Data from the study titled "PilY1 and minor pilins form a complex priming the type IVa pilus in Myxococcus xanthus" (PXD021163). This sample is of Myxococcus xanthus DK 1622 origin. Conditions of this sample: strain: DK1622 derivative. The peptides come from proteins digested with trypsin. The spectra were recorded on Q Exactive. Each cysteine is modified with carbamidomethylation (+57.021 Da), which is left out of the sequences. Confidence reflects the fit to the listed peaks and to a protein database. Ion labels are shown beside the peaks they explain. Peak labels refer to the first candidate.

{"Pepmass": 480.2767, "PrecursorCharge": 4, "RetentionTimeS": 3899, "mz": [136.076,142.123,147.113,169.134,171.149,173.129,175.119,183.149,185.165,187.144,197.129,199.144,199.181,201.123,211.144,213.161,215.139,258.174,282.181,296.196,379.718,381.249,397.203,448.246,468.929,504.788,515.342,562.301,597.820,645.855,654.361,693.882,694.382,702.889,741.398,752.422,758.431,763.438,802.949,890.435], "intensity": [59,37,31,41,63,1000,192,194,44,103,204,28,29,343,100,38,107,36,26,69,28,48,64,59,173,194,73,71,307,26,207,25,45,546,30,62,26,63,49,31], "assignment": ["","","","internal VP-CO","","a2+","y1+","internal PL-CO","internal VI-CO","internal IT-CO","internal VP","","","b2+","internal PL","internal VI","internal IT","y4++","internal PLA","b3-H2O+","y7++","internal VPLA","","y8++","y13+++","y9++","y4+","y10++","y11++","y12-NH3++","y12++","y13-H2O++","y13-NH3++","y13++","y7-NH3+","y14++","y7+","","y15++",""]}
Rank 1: TVITVPLADIHGADALRR [near certain]
Modifications: none
Mass error: -1.0 ppm
Share of listed intensity explained: 92%
Bond coverage: 12 of 17
Source protein: Aspartokinase (MXAN_4877, Q1D2T9)
Location: 300-317
Order not fixed by the main ion series: T1-V2, G12-D14, A15-R17